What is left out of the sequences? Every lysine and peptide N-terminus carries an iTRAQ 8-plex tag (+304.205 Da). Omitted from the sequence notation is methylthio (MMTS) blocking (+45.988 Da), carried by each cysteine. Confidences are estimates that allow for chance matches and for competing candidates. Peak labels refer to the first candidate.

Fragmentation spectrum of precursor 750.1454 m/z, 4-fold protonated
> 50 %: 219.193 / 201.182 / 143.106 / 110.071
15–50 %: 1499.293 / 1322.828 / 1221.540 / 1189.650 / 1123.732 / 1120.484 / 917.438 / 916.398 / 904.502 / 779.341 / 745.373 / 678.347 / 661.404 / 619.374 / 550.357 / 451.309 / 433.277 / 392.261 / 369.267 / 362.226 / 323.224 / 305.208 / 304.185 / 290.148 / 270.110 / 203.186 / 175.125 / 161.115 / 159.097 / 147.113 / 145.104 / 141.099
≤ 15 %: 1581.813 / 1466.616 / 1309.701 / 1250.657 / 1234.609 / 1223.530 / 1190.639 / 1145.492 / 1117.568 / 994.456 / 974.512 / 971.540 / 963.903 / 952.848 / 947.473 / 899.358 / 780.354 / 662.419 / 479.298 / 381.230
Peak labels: 290.148 = y2 +DR | 779.341 = y6 | 916.398 = y7 +H | 1120.484 = y9 +GF | 1221.540 = y10 +T | 1466.616 = y13 +GGM | 369.267 = b1(2+) +K | 1123.732 = b5 | 899.358 = y7-NH3 | 1499.293 = precursor(2+) | 110.071 = imm H
Call: KLTATPTPLGGMTGFHMQTEDR, probable
PTMs: only the fixed ones | Elemental formula: C116[13C]14H213N35[15N]2O39S2 | Monoisotopic mass: 2996.5673 Da | Precursor error: -4.9 ppm | Cleavages seen: 8 of 21 | From protein: Splicing factor 3B subunit 1 (SF3B1, O75533) | Position in protein: 430-451 | Species: Homo sapiens | Precursor neutral mass: 2996.552 Da

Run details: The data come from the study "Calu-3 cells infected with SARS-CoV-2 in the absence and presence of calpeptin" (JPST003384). Species of origin: Homo sapiens. Enzymatic digestion was performed using trypsin. Acquired on TripleTOF 5600.